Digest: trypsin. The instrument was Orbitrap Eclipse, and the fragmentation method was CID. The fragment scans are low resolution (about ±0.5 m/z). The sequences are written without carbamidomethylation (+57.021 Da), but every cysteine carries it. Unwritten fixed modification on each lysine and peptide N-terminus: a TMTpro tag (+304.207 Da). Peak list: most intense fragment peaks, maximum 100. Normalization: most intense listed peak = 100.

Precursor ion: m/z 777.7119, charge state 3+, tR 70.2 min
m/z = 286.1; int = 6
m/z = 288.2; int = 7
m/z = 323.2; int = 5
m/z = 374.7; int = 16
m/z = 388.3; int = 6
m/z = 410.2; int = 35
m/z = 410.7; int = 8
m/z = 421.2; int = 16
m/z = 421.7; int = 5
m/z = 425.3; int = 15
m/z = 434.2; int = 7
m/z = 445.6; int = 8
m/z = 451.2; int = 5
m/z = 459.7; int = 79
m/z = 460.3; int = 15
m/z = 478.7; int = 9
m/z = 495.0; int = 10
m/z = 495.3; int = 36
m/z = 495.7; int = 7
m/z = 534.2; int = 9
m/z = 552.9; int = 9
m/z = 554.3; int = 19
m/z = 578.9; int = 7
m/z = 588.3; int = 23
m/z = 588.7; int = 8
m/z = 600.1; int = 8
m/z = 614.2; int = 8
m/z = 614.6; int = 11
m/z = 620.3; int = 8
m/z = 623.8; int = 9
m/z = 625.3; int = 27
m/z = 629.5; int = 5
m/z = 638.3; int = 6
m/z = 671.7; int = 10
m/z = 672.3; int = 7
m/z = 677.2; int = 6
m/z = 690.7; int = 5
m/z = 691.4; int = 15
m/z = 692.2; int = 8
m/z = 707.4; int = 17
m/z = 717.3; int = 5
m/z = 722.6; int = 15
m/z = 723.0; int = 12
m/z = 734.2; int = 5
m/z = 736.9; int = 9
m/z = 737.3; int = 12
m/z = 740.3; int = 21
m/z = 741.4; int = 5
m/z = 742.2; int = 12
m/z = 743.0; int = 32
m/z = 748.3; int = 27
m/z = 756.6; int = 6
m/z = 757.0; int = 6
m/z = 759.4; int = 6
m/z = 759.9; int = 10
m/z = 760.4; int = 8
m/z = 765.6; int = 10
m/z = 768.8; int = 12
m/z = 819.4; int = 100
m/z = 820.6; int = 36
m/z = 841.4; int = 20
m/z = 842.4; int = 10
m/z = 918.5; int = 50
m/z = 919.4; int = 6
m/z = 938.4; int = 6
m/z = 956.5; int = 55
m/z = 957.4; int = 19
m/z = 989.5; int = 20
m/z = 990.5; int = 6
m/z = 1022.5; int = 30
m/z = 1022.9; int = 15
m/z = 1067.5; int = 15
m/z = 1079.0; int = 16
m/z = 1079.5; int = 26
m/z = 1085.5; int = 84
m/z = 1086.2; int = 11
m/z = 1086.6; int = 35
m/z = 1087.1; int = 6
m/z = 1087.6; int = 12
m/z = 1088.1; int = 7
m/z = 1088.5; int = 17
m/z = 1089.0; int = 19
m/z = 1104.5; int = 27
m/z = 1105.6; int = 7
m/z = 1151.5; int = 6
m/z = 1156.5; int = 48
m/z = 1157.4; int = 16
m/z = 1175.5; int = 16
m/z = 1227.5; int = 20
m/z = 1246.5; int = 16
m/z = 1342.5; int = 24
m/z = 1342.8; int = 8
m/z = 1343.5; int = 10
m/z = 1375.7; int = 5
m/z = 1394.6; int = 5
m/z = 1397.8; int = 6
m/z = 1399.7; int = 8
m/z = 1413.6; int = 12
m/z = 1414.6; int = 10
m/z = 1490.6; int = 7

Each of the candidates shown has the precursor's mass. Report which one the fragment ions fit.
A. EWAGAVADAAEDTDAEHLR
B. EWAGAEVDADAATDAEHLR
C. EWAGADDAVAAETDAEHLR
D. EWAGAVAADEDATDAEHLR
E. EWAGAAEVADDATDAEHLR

A

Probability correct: 0.99
Peak assignments:
y2 288.2
y11+++ or b5++ 410.2
y7++ 421.2
y3 425.3
b1 434.2
b6++ 459.7
y8++ 478.7
b7++ 495.3
y4 554.3
y10++ 578.9
b9++ 588.3
y11++ 614.2
b2 620.3
b10++ 623.8
y5 625.3
y12++ 671.7
b3 691.4
b3 iso1 692.2
y13++ 707.4
b12-H2O++ 736.9
y6 740.3
y6 iso1 741.4
b4 748.3
y14++ 757.0
b5 819.4
b5 iso1 820.6
y7 841.4
y7 iso1 842.4
b6 918.5
b6 iso1 919.4
y8-H2O 938.4
y8 956.5
y8 iso1 957.4
b7 989.5
b7 iso1 990.5
b17++ 1022.5
y9-H2O 1067.5
b18++ 1079.0
y9 1085.5
b8 1104.5
b8 iso1 1105.6
y10 1156.5
y10 iso1 1157.4
b9 1175.5
y11 1227.5
b10 1246.5
y12 1342.5
b11 1375.7
y13 1413.6
y13 iso1 1414.6
b12 1490.6